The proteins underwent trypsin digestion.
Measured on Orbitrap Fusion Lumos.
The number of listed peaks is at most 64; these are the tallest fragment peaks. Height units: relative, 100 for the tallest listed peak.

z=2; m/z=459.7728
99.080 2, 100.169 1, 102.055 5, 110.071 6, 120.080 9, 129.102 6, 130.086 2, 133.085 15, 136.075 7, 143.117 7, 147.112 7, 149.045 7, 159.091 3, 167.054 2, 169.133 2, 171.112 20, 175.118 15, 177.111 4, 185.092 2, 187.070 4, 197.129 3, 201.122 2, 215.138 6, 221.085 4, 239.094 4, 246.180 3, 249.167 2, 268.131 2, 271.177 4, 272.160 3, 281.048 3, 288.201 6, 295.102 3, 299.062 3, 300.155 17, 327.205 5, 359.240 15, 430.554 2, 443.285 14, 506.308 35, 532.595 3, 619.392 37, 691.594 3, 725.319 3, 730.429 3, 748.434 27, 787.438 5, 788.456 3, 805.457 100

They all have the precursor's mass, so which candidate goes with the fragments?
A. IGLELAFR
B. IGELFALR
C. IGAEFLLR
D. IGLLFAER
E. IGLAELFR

B

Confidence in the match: confident
Fragment assignments:
- immonium E, 102.055
- immonium F, 120.080
- a(2), 143.117
- b(2), 171.112
- y(1), 175.118
- internal GE, 187.070
- y(2)-17, 271.177
- a(3), 272.160
- y(2), 288.201
- b(3), 300.155
- y(3), 359.240
- y(4), 506.308
- y(5), 619.392
- y(6)-18, 730.429
- y(6), 748.434
- y(7)-18, 787.438
- y(7), 805.457